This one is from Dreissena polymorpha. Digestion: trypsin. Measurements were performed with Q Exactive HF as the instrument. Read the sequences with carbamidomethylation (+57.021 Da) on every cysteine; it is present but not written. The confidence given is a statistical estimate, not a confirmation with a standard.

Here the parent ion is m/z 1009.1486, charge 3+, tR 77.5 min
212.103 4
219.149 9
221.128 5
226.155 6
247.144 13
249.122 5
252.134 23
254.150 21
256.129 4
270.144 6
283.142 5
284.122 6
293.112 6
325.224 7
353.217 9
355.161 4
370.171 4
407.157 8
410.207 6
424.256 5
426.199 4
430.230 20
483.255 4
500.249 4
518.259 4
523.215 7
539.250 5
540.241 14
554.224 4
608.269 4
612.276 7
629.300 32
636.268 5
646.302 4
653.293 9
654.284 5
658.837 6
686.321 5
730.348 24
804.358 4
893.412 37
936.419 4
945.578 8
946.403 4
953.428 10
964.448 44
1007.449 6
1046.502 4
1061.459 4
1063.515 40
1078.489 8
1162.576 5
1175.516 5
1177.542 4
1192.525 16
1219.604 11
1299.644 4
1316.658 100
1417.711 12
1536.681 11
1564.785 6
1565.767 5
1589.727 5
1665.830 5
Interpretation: VFYENPADAANPATFTPGVVAYTPNNER, probability 99%
Modified residues: none | Error: -0.5 ppm | Share of listed intensity explained: 81% | Bonds covered: 18 of 27 | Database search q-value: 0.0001 | Protein's organism: Dreissena polymorpha
Annotation: 212.103 int NP, 219.149 a2+, 221.128 int TF-CO, 247.144 b2+, 249.122 int TF, 252.134 int PAT-H2O, 254.150 int PGV, 256.129 int TPG, 270.144 int PAT, 283.142 int NPA, 284.122 int PAD, 293.112 int YE, 353.217 int PGVV, 355.161 int PADA, 407.157 int YEN, 410.207 b3+, 424.256 int PGVVA, 426.199 int PADAA, 518.259 int PATFT, 539.250 b4+, 540.241 int PADAAN, 554.224 int FYEN, 612.276 y5-NH3+, 629.300 y5+, 636.268 b5-NH3+, 653.293 b5+, 658.837 y12++, 730.348 y6+, 804.358 b7-NH3+, 893.412 y7+, 964.448 y8+, 1007.449 b9+, 1061.459 b10-NH3+, 1063.515 y9+, 1078.489 b10+, 1162.576 y10+, 1192.525 b11+, 1219.604 y11+, 1299.644 y12-NH3+, 1316.658 y12+, 1417.711 y13+, 1564.785 y14+, 1665.830 y15+
Looks chimeric with: IPGTNPFDMEASITDPEGK (2+, m/z 1009.97): 430.230 y4+, 483.255 b5+, 646.302 y6+, 1046.502 y10+, 1177.542 y11+, 1536.681 y14+